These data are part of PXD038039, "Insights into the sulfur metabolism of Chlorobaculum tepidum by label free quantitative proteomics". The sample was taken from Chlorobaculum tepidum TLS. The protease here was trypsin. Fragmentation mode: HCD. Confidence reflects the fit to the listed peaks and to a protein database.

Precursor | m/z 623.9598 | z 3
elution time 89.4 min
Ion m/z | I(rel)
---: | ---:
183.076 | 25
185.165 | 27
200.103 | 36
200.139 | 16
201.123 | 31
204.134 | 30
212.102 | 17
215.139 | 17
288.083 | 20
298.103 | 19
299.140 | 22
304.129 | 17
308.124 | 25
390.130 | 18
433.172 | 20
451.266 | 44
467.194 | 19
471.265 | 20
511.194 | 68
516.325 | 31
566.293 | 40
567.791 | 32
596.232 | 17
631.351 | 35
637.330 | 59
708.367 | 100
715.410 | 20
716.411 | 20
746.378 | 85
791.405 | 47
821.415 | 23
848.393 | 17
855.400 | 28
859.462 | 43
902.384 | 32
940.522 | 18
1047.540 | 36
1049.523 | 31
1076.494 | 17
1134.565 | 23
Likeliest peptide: GDDAKEGTQLM[Oxidation]AADYLR
Match confidence: 0.99
Competing matches: none found
PTMs: oxidation on M11
Share of listed intensity explained: 30%
Cleavages seen: 7 of 16
Source protein: Heterodisulfide reductase, subunit A/hydrogenase, delta subunit, putative (CT0867, Q8KE25)
Position in protein: 105-121
Species: Chlorobaculum tepidum
Observed mass: 1868.858 Da
Order not shown by the fragments: G1-D3, A4-Q9, Y15-R17
Interpreted peaks: b3 288.083 | y3 451.266 | y4 566.293 | y5 637.330 | y6 708.367 | y7-CH4SO 791.405 | y7 855.400 | b9 902.384